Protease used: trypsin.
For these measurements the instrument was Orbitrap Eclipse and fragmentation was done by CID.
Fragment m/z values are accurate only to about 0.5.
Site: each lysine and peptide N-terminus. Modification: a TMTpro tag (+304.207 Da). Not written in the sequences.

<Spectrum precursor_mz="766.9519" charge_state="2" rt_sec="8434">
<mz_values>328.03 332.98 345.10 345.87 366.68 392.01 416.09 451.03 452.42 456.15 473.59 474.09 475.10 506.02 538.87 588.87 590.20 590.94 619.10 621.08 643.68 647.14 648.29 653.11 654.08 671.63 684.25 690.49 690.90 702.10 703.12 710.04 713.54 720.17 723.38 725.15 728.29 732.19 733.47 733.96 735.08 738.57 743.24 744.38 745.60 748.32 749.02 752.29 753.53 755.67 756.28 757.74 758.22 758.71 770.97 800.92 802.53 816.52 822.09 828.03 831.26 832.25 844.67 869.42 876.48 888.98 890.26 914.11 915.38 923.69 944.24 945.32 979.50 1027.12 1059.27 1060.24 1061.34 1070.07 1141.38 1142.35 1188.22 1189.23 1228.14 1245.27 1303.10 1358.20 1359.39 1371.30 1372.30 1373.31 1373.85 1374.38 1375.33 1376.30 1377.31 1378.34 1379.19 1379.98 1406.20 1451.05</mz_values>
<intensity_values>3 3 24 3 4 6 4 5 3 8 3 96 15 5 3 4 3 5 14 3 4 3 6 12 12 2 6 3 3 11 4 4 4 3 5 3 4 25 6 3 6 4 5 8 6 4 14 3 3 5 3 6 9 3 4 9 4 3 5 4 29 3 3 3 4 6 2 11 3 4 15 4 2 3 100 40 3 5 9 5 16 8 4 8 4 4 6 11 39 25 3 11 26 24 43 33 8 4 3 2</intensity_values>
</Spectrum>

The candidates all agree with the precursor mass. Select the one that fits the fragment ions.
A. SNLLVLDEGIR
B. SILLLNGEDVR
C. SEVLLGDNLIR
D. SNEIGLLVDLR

It's A: SNLLVLDEGIR. The counts of b and y ions that match are 16 for A, 6 for B, 5 for C and 7 for D.

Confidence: 99%
Marked peaks:
b7	1059.27
y4	474.09
b7+i	1060.24
b5	831.26
b4	732.19
y3	345.10
b8	1188.22
b6	944.24
y4+i	475.10
b3	619.10
y6	702.10
y8	914.11
y10	1141.38
b8+i	1189.23
b1	392.01
b2	506.02
y10+i	1142.35
b6+i	945.32
y6+i	703.12
b5+i	832.25
y3-17	328.03